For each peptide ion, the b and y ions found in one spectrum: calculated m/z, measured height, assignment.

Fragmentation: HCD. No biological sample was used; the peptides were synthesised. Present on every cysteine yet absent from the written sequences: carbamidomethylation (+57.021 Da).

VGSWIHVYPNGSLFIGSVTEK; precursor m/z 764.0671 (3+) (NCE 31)
'147.11': 0.11 y1
'157.10': 0.06 b2
'244.13': 0.03 b3
'276.16': 0.08 y2
'377.20': 0.30 y3
'476.27': 0.08 y4
'520.27': 0.02 b9(2+)
'543.29': 0.03 b5
'563.30': 0.13 y5
'577.29': 0.04 b10(2+)
'605.80': 0.05 b11(2+)
'620.33': 1.00 y6
'626.33': 0.04 y12(2+)
'649.32': 0.06 b12(2+)
'674.86': 0.08 y13(2+)
'680.35': 0.23 b6
'705.86': 0.02 b13(2+)
'733.41': 0.70 y7
'779.42': 0.32 b7
'874.45': 0.03 y16(2+)
'880.48': 0.72 y8
'942.48': 0.46 b8
'993.56': 0.14 y9
'1080.59': 0.04 y10
'1137.61': 0.08 y11
'1153.58': 0.03 b10
'1210.60': 0.03 b11
'1251.66': 0.04 y12
'1297.63': 0.11 b12
'1348.71': 0.05 y13
'1410.72': 0.05 b13
'1511.77': 0.02 y14
'1557.78': 0.03 b14

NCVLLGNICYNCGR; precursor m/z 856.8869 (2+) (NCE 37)
'175.12': 0.10 y1
'232.14': 0.07 y2
'275.08': 1.00 b2
'374.15': 0.82 b3
'392.17': 0.10 y3
'487.23': 0.09 b4
'506.21': 0.10 y4
'669.28': 0.14 y5
'829.31': 0.31 y6
'942.39': 0.13 y7
'1056.43': 0.14 y8
'1113.46': 0.84 y9
'1226.54': 0.51 y10
'1339.62': 0.41 y11
'1438.69': 0.11 y12

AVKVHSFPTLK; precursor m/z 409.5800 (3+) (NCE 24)
'147.11': 0.16 y1
'171.11': 0.17 b2
'229.65': 0.06 y4(2+)
'260.20': 0.05 y2
'268.17': 0.14 b5(2+)
'303.19': 0.01 y5(2+)
'311.69': 0.09 b6(2+)
'346.70': 0.02 y6(2+)
'361.24': 0.02 y3
'385.22': 0.07 b7(2+)
'398.28': 0.01 b4
'415.23': 0.12 y7(2+)
'433.75': 0.01 b8(2+)
'458.30': 0.39 y4
'464.77': 0.10 y8(2+)
'484.27': 0.07 b9(2+)
'528.81': 1.00 y9(2+)
'535.34': 0.07 b5
'540.81': 0.05 b10(2+)
'578.35': 0.34 y10(2+)
'605.37': 0.09 y5
'622.37': 0.05 b6
'692.40': 0.19 y6
'769.44': 0.04 b7
'829.46': 0.08 y7
'928.53': 0.03 y8
'967.54': 0.03 b9

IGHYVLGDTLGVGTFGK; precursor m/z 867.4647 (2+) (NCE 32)
'147.11': 0.06 y1
'171.11': 0.01 b2
'204.13': 0.21 y2
'308.17': 1.00 b3
'351.20': 0.21 y3
'452.25': 0.12 y4
'471.24': 0.48 b4
'478.75': 0.01 b9(2+)
'509.27': 0.52 y5
'526.27': 0.01 y11(2+)
'563.80': 0.02 b11(2+)
'570.30': 0.50 b5
'608.34': 0.13 y6
'613.33': 0.01 b12(2+)
'641.84': 0.01 b13(2+)
'665.36': 0.41 y7
'683.39': 0.20 b6
'692.37': 0.01 b14(2+)
'740.41': 0.04 b7
'778.45': 0.10 y8
'782.41': 0.16 y15(2+)
'810.92': 0.03 y16(2+)
'855.44': 0.06 b8
'879.49': 0.20 y9
'956.48': 0.07 b9
'994.52': 0.07 y10
'1051.54': 0.51 y11
'1069.57': 0.03 b10
'1126.59': 0.08 b11
'1164.63': 0.47 y12
'1225.66': 0.04 b12
'1263.69': 0.36 y13
'1282.68': 0.02 b13
'1383.73': 0.01 b14
'1426.76': 0.23 y14
'1530.80': 0.01 b15